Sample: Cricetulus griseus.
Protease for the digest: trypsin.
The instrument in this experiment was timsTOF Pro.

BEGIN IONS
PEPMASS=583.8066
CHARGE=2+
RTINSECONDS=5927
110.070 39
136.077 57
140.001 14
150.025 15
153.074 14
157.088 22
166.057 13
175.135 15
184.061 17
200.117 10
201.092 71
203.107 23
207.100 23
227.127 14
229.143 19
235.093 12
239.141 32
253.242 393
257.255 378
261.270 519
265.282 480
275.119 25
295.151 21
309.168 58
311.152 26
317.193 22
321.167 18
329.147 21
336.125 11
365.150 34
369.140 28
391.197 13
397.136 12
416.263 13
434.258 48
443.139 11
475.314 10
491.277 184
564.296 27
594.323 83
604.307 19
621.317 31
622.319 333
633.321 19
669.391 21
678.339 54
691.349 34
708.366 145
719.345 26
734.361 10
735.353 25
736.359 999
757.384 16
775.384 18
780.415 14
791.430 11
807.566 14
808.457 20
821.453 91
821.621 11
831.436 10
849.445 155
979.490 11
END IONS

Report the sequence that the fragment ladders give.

Precursor (2+) at m/z 583.8066: neutral mass 1165.599 Da.

b ions: N-terminus first, starting mass one proton (1.007):
b1 434.258: +433.251 = E with the terminal +304.21
b2 491.277: +57.019 = G
b3 622.319: +131.042 = M
b4 736.359: +114.040 = N
b5 849.445: +113.086 = L/I
From the last b ion to the whole peptide (MH+, less water): 299.15 = perhaps L/I + W (order unknown)

So far the sequence reads [+304.2071]-EGMNL[299.15], with masses in place of the unread parts. L is written for L/I.

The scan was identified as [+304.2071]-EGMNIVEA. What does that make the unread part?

The gap of 299.15 is VEA, calculated 299.148.
Peptide mass: 1165.597 Da (calculated).

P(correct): 90%
Annotated peaks:
434.258  b1
491.277  b2
594.323  a3
604.307  b3-H2O
622.319  b3
708.366  a4
736.359  b4
821.453  a5
831.436  b5-H2O
849.445  b5